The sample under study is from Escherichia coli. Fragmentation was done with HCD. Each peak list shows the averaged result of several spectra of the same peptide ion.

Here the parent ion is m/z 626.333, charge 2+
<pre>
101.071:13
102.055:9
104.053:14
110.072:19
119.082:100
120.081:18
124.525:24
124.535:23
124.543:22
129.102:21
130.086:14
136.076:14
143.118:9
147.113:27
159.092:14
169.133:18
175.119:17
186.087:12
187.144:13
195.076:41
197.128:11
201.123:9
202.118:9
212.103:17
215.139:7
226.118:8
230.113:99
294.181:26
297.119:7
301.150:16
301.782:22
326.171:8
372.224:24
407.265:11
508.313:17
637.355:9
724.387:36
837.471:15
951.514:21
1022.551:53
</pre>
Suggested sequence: TQANLSETLFK - 99%
PTMs: none
Molecular formula: C55H90N14O19
Calculated monoisotopic mass: 1250.6507 Da
Intensity explained: 56%
Cleavages seen: 9 of 10
Source protein: Esterase FrsA (frsA, P04335)
Residues: 2-12
Taxon: Escherichia coli
Stretches of unproven order: T1-Q2
Interpreted peaks:
147.11 y1
294.18 y2
407.27 y3
508.31 y4
637.36 y5
724.39 y6
837.47 y7
951.51 y8
1022.55 y9
230.11 b2
301.15 b3
129.10 y1-H2O
130.09 y1-NH3
212.10 b2-H2O
202.12 a2
186.09 int AN
187.14 int TL-CO
197.13 int TL-H2O
201.12 int LS
215.14 int TL
101.07 immonium Q
102.06 immonium E
120.08 immonium F